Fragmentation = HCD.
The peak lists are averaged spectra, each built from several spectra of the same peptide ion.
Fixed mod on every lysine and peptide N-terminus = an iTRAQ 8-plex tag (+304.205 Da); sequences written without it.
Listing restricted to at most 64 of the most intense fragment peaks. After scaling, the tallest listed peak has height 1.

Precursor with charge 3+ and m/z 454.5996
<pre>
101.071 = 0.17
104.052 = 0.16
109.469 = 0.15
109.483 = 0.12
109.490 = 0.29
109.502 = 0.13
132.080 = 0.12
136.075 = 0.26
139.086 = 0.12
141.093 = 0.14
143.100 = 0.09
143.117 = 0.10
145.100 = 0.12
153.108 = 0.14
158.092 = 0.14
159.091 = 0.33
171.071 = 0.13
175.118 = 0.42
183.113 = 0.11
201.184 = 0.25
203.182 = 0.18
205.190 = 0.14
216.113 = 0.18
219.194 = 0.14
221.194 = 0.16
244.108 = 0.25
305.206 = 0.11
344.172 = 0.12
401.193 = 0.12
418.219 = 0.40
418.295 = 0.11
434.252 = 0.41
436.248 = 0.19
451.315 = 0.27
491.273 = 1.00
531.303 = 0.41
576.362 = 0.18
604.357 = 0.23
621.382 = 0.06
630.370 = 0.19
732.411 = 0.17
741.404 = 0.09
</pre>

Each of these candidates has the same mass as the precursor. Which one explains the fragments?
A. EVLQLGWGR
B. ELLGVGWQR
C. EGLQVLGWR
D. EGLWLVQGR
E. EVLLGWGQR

Answer: C
The number of matched b and y ions is 3 for A, 2 for B, 9 for C, 5 for D and 2 for E.

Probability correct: 99%
Peaks accounted for: 101.071 [imm(Q)] | 158.092 [y(1)-NH3] | 159.091 [imm(W)] | 175.118 [y(1)] | 216.113 [int(GW-CO)] | 244.108 [int(GW)] | 305.206 [cleaved tag] | 344.172 [y(2)-NH3] | 401.193 [y(3)-NH3] | 418.219 [y(3)] | 434.252 [b(1)] | 436.248 [y(7)^2] | 491.273 [b(2)] | 531.303 [y(4)] | 576.362 [a(3)] | 604.357 [b(3)] | 630.370 [y(5)] | 732.411 [b(4)] | 741.404 [y(6)-NH3]